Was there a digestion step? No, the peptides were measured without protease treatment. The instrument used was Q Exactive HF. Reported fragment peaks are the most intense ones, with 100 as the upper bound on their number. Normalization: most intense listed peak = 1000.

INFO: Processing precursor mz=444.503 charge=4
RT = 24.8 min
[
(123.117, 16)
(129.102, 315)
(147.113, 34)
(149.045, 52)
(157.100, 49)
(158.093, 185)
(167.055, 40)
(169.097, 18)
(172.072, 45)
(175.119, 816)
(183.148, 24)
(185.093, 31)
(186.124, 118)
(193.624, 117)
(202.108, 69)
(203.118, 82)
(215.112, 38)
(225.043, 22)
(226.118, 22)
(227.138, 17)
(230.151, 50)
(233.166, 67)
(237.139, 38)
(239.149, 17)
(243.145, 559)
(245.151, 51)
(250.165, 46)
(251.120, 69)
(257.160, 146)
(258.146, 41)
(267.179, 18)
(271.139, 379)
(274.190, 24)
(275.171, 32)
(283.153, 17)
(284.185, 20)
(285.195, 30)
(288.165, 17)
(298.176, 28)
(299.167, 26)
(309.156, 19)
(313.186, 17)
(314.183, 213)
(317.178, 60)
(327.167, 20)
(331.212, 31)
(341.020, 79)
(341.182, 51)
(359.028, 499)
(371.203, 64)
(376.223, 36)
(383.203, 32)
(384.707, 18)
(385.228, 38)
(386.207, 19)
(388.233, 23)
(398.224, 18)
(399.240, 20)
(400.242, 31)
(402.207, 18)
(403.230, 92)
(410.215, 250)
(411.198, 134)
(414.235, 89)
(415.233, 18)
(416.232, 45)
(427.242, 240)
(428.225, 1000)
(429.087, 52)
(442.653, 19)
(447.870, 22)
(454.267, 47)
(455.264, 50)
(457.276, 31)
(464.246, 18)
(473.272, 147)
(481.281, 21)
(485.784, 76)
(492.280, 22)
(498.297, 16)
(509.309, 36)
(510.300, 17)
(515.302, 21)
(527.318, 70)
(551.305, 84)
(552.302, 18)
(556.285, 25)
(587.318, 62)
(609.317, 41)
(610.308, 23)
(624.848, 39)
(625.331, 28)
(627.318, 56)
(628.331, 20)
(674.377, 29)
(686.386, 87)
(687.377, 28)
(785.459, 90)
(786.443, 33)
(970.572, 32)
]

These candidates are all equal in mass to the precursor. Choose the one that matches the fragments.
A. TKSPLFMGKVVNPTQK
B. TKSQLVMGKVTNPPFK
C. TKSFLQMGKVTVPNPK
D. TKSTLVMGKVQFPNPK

A; TKSPLFMGKVVNPTQK.

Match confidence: 99%
Matched peaks: {"y1-H2O": 129.102, "y1": 147.113, "b2": 230.151, "y4 2+": 237.139, "y2-H2O": 257.160, "y2-NH3": 258.146, "y2": 275.171, "b3-H2O": 299.167, "b3": 317.178, "y3": 376.223, "b4": 414.235, "y4-H2O": 455.264, "y8 2+": 457.276, "y4": 473.272, "y9 2+": 485.784, "b5-H2O": 509.309, "b5-NH3": 510.300, "b5": 527.318, "y10 2+": 551.305, "y5": 587.318, "y11 2+": 624.848, "b6": 674.377, "y6": 686.386, "y7": 785.459, "y9": 970.572}